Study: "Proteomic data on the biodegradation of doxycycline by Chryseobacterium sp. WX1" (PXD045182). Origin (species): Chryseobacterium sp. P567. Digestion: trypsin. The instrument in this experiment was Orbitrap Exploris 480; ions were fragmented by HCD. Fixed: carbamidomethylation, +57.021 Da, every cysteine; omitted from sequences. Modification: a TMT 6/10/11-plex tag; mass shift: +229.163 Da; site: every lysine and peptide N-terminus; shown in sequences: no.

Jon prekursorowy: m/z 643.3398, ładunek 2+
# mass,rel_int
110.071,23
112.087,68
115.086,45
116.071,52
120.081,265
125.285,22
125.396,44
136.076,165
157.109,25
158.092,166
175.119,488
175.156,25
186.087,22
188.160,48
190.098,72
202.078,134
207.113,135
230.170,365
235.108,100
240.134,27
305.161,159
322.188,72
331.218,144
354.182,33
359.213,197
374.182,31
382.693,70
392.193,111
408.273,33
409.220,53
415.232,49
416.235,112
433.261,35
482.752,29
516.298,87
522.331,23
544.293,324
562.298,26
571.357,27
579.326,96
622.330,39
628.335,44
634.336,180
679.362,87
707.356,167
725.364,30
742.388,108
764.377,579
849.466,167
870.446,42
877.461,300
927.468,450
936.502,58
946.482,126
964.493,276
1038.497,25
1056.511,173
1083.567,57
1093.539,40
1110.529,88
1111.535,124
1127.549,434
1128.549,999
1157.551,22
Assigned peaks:
- y(1) +R, 175.119
- y(2) +F, 322.188
- y(3) +S, 409.220
- y(5) +GL, 579.326
- y(6) +Y, 742.388
- y(7) +Q, 870.446
- y(8) +G, 927.468
- b(1) +E, 359.213
- b(2) +G, 416.235
- b(3) +Q, 544.293
- b(4) +Y, 707.356
- b(5) +G, 764.377
- b(6) +L, 877.461
- b(7) +S, 964.493
- y(1)-H2O, 157.109
- y(1)-NH3, 158.092
- y(2)-NH3, 305.161
- y(3)-NH3, 392.193
- y(5)-NH3, 562.298
- y(6)-NH3, 725.364
- b(7)-H2O, 946.482
- a(1), 331.218
- a(3), 516.298
- a(4), 679.362
- a(6), 849.466
- a(7), 936.502
- p-H2O^2, 634.336
- int. GQ, 186.087
- int. SF-CO, 207.113
- int. SF, 235.108
- R-NH3 immonium, 112.087
- F immonium, 120.081
- Y immonium, 136.076
- tag ion, 230.170
Sequence: EGQYGLSFR
ID confidence: near certain
PTMs: only the fixed ones
Chemical formula: C55[13C]4H89N14[15N]O17
Monoisotopic mass: 1284.6665 Da
Precursor error: -1.2 ppm
Explained intensity: 67%
Backbone bonds with an ion: 8 of 8
Protein: Spore protein YkvP/CgeB glycosyl transferase-like domain-containing protein (EU348_01750, A0A411DHW5)